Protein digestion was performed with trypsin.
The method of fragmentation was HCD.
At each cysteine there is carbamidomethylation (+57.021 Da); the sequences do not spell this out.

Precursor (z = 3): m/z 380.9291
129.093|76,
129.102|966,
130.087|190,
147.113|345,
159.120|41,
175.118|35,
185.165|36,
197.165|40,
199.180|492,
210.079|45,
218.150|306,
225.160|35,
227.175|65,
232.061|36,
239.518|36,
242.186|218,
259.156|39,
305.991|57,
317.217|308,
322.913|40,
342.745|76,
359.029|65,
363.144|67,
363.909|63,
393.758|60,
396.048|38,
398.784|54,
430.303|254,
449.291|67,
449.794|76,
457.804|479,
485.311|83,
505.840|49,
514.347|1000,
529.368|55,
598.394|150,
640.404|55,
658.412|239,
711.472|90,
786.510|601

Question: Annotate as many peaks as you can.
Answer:
* 129.10 = y1-H2O
* 130.09 = y1-NH3
* 147.11 = y1
* 199.18 = a2
* 218.15 = y2
* 227.18 = b2
* 242.19 = b4^2
* 317.22 = y3
* 393.76 = y7^2
* 430.30 = y4
* 449.29 = y8-NH3^2
* 449.79 = y8-NH3^2+i
* 457.80 = y8^2
* 485.31 = int KKEV
* 514.35 = y9^2
* 529.37 = y5
* 640.40 = y6-H2O
* 658.41 = y6
* 711.47 = b6
* 786.51 = y7

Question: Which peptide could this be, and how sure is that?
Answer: ILKKEVIVAK
Assignment confidence: 0.99

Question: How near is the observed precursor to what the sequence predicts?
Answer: Referenced to the computed m/z of 380.9287, the error is +1.1 ppm.

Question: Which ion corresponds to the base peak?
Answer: The peak at m/z 514.347 is the ion y9^2, which here means the last 9 residues (LKKEVIVAK), charge 2+.

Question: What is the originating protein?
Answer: RAC-alpha serine/threonine-protein kinase (AKT1, P31749), residues 180 to 189.